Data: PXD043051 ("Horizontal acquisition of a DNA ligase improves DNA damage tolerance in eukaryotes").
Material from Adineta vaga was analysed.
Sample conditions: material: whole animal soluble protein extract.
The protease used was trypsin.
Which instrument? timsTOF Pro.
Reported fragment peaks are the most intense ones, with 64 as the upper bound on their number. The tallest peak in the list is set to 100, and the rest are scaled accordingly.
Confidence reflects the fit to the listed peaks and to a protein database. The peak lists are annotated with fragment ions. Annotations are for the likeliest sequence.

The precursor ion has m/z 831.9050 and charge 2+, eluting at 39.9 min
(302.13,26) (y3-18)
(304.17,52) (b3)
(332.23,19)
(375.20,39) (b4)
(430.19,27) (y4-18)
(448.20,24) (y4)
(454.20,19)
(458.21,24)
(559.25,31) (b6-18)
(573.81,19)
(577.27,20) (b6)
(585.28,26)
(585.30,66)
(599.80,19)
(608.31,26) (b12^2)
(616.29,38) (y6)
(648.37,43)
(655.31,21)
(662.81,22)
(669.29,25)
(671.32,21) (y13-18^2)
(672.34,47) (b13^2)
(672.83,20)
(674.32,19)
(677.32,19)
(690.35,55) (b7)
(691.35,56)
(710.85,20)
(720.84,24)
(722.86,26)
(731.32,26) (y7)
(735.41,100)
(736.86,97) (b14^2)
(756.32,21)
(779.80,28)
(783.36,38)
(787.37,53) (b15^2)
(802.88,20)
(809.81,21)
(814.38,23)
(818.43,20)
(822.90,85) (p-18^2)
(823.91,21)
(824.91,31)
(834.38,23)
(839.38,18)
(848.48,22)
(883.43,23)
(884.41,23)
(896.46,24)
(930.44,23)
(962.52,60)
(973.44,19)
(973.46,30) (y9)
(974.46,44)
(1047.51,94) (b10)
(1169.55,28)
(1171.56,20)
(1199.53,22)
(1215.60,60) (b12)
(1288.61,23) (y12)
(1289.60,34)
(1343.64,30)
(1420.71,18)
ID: GFVASDIKNDPAQETA [near certain]
Modifications: none
Formula: C71H111N19O27
Monoisotopic mass: 1661.7897 Da
Explained intensity: 41%
Backbone bonds with an ion: 10 of 15
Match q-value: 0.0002
Precursor neutral mass: 1661.795 Da
Order not fixed by the main ion series: G1-V3, S5-D6, K8-N9, P11-A12